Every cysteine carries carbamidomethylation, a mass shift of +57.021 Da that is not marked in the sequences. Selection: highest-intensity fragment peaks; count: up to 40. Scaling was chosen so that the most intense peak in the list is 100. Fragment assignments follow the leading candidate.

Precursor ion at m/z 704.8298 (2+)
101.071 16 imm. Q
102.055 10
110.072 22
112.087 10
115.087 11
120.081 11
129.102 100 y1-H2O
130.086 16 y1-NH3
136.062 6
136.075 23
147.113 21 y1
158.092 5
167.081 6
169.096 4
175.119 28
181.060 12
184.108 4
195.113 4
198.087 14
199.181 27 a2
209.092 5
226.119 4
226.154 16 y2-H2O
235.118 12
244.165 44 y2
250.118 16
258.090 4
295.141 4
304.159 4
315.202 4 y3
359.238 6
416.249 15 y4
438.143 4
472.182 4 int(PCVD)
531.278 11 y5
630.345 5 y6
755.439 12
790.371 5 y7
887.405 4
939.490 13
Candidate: LLQS[Phospho]PCVDTAPK
Est. probability: 99%
Could also be: none found
Modifications: phosphorylation on S4 | Theoretical neutral mass: 1407.6469 Da | Mass error: -1.3 ppm | Matched intensity: 53% | Cleavages seen: 7 of 11 | Protein's organism: Homo sapiens | Order not fixed by the main ion series: L1-P5

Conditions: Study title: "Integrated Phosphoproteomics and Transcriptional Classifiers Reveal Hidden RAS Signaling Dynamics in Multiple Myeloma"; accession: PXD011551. The sample was taken from Homo sapiens. Conditions of this sample: health: multiple myeloma; strain: MM.1S; extract: phosphopeptide enrichment (Fe3+-IMAC). Proteins were subjected to digestion with trypsin. The measurements used Q Exactive Plus as the mass spectrometer and HCD for fragmentation.